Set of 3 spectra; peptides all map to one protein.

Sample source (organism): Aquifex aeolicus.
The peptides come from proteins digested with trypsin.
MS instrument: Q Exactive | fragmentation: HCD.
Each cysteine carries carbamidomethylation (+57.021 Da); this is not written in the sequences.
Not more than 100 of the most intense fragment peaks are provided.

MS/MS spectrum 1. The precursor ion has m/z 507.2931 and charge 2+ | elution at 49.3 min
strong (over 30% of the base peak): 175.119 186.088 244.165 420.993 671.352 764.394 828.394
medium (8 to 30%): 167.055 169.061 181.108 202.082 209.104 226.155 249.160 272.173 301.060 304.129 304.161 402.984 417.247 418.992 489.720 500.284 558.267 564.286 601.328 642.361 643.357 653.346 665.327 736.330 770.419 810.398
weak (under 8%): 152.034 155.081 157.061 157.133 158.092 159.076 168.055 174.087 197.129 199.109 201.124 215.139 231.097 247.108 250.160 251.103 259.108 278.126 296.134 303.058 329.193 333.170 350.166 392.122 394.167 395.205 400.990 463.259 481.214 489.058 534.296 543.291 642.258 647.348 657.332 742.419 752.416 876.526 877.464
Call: HASVYLVPK (prob. 0.99)
Annotated peaks:
- y2, 244.17
- y8, 876.53
- b2, 209.10
- b3, 296.13
- b4, 395.21
- b5, 558.27
- b6, 671.35
- b7, 770.42
- y2-H2O, 226.16
- b3-H2O, 278.13
- b6-H2O, 653.35
- b7-H2O, 752.42
- a2, 181.11
- a6, 643.36
- internal SVYL, 463.26

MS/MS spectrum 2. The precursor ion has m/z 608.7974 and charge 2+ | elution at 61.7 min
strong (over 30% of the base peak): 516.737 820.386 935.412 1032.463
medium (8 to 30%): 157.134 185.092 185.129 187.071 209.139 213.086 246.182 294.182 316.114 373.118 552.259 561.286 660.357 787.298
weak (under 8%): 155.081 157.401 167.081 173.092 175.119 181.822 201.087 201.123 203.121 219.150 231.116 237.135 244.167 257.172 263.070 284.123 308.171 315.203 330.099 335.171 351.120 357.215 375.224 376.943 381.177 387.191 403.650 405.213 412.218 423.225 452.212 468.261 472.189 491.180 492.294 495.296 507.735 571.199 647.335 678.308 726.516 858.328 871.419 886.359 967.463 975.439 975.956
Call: LAPDCVGEEVK (prob. 0.99)
Annotated peaks:
- y2, 246.18
- y3, 375.22
- y5, 561.29
- y6, 660.36
- y7, 820.39
- y8, 935.41
- y9, 1032.46
- y9(2+), 516.74
- y10(2+), 552.26
- b2, 185.13
- y3-H2O, 357.22
- y9-H2O(2+), 507.74
- a2, 157.13
- internal PD-CO, 185.09
- internal GE, 187.07
- internal PD, 213.09
- internal APD, 284.12
- internal GEE, 316.11
- internal PDC, 373.12
- internal PDCV, 472.19

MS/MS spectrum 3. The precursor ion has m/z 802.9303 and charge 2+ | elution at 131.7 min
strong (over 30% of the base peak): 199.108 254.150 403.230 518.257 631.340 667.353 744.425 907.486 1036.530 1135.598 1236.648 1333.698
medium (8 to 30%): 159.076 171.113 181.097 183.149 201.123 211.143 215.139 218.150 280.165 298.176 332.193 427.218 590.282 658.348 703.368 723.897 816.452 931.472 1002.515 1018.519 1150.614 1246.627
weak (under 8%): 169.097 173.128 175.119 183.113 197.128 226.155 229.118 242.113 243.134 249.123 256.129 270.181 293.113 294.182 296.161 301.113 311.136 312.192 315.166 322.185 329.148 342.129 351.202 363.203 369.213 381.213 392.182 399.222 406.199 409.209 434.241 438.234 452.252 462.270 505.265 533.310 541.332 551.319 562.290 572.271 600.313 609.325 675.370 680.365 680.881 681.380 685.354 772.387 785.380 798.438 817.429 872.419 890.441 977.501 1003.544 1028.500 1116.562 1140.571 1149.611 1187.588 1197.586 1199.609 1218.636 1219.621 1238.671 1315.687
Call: ASLPTVEYLLDANAK (prob. 0.99)
Annotated peaks:
- y2, 218.15
- y3, 332.19
- y4, 403.23
- y5, 518.26
- y6, 631.34
- y7, 744.43
- y8, 907.49
- y9, 1036.53
- y10, 1135.60
- y11, 1236.65
- y12, 1333.70
- y12(2+), 667.35
- y13(2+), 723.90
- b2, 159.08
- b4, 369.21
- y2-NH3, 201.12
- y3-NH3, 315.17
- y9-H2O, 1018.52
- y11-H2O, 1218.64
- y11-NH3, 1219.62
- y12-H2O, 1315.69
- y12-H2O(2+), 658.35
- b3-H2O, 254.15
- b4-H2O, 351.20
- b5-H2O, 452.25
- b6-H2O, 551.32
- b7-H2O, 680.37
- internal PT-CO, 171.11
- internal PT-H2O, 181.10
- internal LP-CO, 183.15
- internal PT, 199.11
- internal LP, 211.14
- internal VE, 229.12
- internal SLP-H2O, 280.17
- internal EY, 293.11
- internal LPT-H2O, 294.18
- internal SLP, 298.18
- internal DAN, 301.11
- internal LPT, 312.19
- internal VEY, 392.18
- internal SLPT, 399.22
- internal EYL, 406.20
- internal PTVE, 427.22
- internal VEYL, 505.27
- internal PTVEY, 590.28
- internal PTVEYL, 703.37

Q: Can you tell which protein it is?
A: Phosphoglycerate kinase (pgk, O66519).

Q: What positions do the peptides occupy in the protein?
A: ASLPTVEYLLDANAK (41-55), LAPDCVGEEVK (91-101), HASVYLVPK (154-162).

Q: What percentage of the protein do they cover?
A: Coverage 9% (35/397 residues).